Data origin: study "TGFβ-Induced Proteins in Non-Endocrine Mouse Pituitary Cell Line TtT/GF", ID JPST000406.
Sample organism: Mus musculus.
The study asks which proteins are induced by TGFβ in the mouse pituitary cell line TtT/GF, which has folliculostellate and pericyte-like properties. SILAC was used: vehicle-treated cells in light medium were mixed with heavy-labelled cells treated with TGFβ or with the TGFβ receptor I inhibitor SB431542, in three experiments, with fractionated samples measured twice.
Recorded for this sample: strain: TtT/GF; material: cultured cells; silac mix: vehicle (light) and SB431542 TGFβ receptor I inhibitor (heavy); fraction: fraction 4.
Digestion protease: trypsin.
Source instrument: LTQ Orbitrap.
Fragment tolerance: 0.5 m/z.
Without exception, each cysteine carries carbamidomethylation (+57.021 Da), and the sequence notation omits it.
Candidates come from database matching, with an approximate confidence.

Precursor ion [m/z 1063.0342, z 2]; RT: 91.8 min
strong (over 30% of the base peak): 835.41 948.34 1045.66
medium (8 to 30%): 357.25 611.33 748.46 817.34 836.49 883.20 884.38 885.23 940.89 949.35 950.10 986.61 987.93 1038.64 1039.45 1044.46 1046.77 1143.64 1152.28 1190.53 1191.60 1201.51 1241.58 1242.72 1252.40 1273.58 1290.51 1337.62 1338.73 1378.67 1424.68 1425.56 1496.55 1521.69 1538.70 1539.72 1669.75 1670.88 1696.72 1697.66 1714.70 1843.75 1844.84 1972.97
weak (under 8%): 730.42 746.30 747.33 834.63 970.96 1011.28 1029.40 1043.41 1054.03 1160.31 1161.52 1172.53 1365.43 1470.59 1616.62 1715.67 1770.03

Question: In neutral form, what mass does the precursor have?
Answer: 2124.054 Da, where the mass equals 2 times (m/z − 1.00728).

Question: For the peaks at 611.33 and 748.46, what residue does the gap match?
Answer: The gap comes to 137.13. The residue that fits is histidine (H), residue mass 137.06.

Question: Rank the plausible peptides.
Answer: NIEVMNSFELLSHTVEEK(+6.02) (prob. 99%)

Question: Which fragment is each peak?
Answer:
b(3)	357.25
y(5)	611.33
y(6)-H2O	730.42
y(6)	748.46
y(7)-H2O	817.34
y(7)	835.41
y(7) M+1	836.49
y(15)(2+)	885.23
y(8)	948.34
y(8) M+1	949.35
y(9)-H2O	1043.41
y(9)-NH3	1044.46
precursor-H2O(2+)	1054.03
b(10)-NH3	1160.31
y(10)-H2O	1172.53
y(10)	1190.53
y(10) M+1	1191.60
b(11)-NH3	1273.58
b(11)	1290.51
y(11)	1337.62
y(11) M+1	1338.73
y(12)	1424.68
y(12) M+1	1425.56
b(13)-H2O	1496.55
y(13)-NH3	1521.69
y(13)	1538.70
y(13) M+1	1539.72
y(14)	1669.75
y(14) M+1	1670.88
b(15)-H2O	1696.72
b(15)-H2O M+1	1697.66
b(15)	1714.70
b(15) M+1	1715.67
b(16)	1843.75
b(16) M+1	1844.84
b(17)	1972.97

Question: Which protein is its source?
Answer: COP9 signalosome complex subunit 6 (Cops6, O88545), residues 77 to 94.

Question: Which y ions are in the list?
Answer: y5, y6, y7, y8, y10, y11, y12, y13, y14 and y15.

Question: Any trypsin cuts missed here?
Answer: Missed sites: 0.

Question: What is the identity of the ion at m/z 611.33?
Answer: The peak at m/z 611.33 is the ion y(5), which here means the last 5 residues (TVEEK), charge 1+.